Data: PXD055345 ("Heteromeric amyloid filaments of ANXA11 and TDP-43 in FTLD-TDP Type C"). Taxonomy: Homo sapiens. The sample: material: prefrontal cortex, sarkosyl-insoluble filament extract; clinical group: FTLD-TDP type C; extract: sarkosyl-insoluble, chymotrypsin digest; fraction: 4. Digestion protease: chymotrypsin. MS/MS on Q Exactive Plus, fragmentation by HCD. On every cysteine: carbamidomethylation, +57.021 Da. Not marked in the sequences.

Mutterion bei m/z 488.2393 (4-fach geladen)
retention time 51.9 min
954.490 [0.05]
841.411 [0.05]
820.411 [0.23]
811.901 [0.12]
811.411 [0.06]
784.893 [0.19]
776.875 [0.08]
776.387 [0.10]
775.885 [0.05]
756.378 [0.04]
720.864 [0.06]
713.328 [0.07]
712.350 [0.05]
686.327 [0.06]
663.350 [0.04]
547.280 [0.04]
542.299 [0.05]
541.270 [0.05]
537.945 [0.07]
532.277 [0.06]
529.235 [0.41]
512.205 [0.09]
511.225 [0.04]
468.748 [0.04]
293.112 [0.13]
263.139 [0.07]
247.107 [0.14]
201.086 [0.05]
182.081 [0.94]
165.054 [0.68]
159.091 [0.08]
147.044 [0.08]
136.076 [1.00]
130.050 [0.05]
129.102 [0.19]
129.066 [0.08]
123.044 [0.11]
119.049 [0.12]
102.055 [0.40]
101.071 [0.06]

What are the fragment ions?
a1 at 101.071, E immonium at 102.055, int AG at 129.066, Y immonium at 136.076, W immonium at 159.091, y1 at 182.081, int AE at 201.086, y2-H2O at 293.112, b8-H2O++ at 468.748, b4-H2O at 511.225, b4-NH3 at 512.205, b4 at 529.235, b15+++ at 547.280, b11++ at 663.350, b12-NH3++ at 712.350, b12++ at 720.864, b13++ at 756.378, b14-H2O++ at 775.885, b14-NH3++ at 776.387, b14++ at 784.893, b15-H2O++ at 811.411, b15-NH3++ at 811.901, b15++ at 820.411, b7 at 841.411, b8 at 954.490

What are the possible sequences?
QERDPSKIKWGDAGAEY
Estimated confidence: confident, 99%
Other contenders: none close

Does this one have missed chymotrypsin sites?
1 found, after W10.

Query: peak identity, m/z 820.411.
The peak at m/z 820.411 is the ion b15++, which here means the first 15 residues (QERDPSKIKWGDAGA), charge 2+.